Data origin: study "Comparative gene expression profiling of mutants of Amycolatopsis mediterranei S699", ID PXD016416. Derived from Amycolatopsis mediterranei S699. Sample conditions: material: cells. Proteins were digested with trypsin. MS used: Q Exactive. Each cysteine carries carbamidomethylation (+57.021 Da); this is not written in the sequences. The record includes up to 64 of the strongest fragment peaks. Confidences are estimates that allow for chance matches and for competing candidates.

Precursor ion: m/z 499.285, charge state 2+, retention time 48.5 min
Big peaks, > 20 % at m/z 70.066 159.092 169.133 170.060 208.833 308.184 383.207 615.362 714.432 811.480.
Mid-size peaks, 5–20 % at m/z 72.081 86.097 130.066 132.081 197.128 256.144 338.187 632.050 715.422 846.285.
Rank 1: WPVPVFPR
Est. probability: 90%
Modified residues: none
Monoisotopic mass: 996.5545 Da
Bond coverage: 3 of 7
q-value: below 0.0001
Protein match: DUF2716 domain-containing protein (RAM_00640, A0A9R0U5H6)
Taxon: Amycolatopsis mediterranei
Peak annotations: 615.362 -> y(5) | 308.184 -> y(5)(2+) | 714.432 -> y(6) | 811.480 -> y(7) | 383.207 -> b(3) | 256.144 -> a(2) | 169.133 -> internal PV-CO | 197.128 -> internal PV | 70.066 -> imm P | 72.081 -> imm V | 159.092 -> imm W